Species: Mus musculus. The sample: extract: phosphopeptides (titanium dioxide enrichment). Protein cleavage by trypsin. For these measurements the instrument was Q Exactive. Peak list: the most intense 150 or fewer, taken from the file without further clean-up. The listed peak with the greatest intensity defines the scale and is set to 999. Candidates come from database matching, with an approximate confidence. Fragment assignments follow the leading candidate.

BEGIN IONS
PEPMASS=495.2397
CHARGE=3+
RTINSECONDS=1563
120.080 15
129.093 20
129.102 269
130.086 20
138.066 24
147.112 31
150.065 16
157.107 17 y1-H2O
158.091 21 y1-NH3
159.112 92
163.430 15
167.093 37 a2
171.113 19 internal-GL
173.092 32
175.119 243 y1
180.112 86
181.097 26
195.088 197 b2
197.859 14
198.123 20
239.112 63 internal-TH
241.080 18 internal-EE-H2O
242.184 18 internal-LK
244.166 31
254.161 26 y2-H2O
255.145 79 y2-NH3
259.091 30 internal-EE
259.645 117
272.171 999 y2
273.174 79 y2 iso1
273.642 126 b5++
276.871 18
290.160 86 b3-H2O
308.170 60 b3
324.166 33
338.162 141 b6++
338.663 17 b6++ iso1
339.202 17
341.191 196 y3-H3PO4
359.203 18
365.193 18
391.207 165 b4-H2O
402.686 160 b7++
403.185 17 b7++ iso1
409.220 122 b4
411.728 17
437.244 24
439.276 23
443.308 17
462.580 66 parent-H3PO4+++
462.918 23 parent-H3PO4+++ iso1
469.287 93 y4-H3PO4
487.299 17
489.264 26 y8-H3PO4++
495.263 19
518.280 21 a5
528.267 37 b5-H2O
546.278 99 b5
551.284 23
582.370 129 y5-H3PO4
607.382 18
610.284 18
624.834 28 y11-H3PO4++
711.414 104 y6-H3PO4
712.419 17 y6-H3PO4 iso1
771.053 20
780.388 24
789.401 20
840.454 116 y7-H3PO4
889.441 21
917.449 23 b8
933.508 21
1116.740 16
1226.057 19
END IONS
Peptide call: HGLTHEELKS(+79.97)PR (prob. 99%)
Theoretical neutral mass: 1482.6980 Da
Error: -0.5 ppm
Explained intensity: 75%
Cleavages seen: 9 of 11
From protein: Thyroid hormone receptor-associated protein 3 (Thrap3, Q569Z6)
Organism: Mus musculus
Order not shown by the fragments: H1-G2, K9-S10